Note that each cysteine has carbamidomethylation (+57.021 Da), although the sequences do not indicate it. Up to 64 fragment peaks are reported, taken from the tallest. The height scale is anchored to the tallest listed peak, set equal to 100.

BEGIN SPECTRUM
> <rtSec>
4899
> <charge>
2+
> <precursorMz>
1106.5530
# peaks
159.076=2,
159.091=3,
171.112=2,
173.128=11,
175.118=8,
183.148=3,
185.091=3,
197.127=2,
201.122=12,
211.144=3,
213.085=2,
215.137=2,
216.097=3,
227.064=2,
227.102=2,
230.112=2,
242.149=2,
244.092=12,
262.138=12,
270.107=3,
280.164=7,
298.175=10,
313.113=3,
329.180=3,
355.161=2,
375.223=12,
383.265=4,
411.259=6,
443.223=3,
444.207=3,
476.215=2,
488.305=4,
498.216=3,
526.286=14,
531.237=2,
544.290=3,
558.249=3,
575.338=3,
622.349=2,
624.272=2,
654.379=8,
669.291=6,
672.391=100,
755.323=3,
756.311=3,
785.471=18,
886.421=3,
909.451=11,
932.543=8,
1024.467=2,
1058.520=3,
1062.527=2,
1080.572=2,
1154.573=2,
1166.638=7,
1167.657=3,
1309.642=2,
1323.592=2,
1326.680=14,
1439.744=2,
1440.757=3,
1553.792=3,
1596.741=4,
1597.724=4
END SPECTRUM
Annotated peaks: 173.128: a(2), 183.148: internal-IP-CO, 185.091: internal-PS, 201.122: b(2), 211.144: internal-IP, 216.097: internal-SQ, 242.149: internal-LQ, 244.092: internal-QD, 262.138: y(2), 280.164: internal-IPS-H2O, 298.175: internal-IPS, 329.180: b(3), 375.223: y(3), 411.259: internal-IPSL, 443.223: internal-SQNL, 444.207: b(4), 488.305: y(4), 526.286: internal-PSLLD, 531.237: b(5), 575.338: y(5), 654.379: y(6)-H2O, 672.391: y(6), 755.323: b(7)-H2O, 756.311: b(7)-NH3, 785.471: y(7), 886.421: b(8), 932.543: y(8), 1166.638: y(10), 1309.642: y(11)-NH3, 1326.680: y(11), 1439.744: y(12), 1440.757: y(12) 13C, 1553.792: y(13)
Proposed peptides: {"SLQDSQNLCSFFIPSLLDK": "99%"}
Elemental formula: C98H154N24O32S; Theoretical neutral mass: 2211.0882 Da; Precursor mass error: +1.5 ppm; Matched intensity: 76%; Protein match: Amine oxidase domain-containing protein (PTTT1_LOCUS4330, A0A8J9X0M0); Residues the ladder does not order: S1-L2, S10-F11, D18-K19

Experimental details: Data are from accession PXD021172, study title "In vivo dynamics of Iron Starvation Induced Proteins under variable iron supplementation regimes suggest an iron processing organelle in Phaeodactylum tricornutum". The sample was sourced from Phaeodactylum tricornutum. Experimental condition: material: cells. Protease used: trypsin. Which instrument? Q Exactive Plus.